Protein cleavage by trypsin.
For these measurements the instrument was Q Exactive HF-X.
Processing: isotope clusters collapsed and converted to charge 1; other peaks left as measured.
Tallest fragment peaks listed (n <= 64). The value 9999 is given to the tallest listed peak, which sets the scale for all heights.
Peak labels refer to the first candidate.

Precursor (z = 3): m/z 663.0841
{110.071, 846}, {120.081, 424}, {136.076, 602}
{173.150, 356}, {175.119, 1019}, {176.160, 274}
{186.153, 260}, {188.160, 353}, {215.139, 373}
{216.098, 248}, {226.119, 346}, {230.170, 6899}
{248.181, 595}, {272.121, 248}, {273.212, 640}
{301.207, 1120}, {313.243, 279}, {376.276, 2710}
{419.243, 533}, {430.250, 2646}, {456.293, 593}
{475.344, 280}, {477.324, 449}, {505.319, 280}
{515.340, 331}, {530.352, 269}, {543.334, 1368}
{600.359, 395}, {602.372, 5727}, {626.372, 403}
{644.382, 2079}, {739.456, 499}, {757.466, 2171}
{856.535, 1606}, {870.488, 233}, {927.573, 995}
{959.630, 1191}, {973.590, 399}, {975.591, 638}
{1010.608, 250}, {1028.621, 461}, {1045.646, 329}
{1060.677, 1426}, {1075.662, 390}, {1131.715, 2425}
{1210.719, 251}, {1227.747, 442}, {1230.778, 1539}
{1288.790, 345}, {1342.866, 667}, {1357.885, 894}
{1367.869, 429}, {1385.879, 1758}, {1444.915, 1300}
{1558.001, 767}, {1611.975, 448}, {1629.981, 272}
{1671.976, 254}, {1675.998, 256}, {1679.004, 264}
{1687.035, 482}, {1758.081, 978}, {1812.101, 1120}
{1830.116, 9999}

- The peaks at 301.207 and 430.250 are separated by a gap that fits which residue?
  The observed gap, 129.043, agrees with the residue mass of glutamate (E), 129.043.

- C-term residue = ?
  That is lysine (K).

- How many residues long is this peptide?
  The peptide is 12 residues long.

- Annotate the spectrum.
  215.139: internal-IT
230.170: whole tag
273.212: a1
301.207: b1
376.276: y1
430.250: b2
505.319: y2
515.340: a3
530.352: internal-ATK(tmt)
543.334: b3
602.372: y3
626.372: b4-H2O
644.382: b4
739.456: b5-H2O
757.466: b5
856.535: b6
927.573: b7
959.630: y4
1010.608: b8-H2O
1028.621: b8
1060.677: y5
1131.715: y6
1230.778: y7
1357.885: a9
1367.869: b9-H2O
1385.879: b9
1444.915: y9
1558.001: y10
1611.975: b11
1687.035: y11

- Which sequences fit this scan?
  (tmt)-AEITLVATK(tmt)PEK(tmt)
Conf.: 99%

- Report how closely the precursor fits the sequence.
  Theoretical m/z = 663.0851, thus error = -1.5 ppm.

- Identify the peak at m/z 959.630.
  The signal at m/z 959.630 is annotated y4: the last 4 residues (KPEK), charge 1+.

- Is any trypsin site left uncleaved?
  There are none.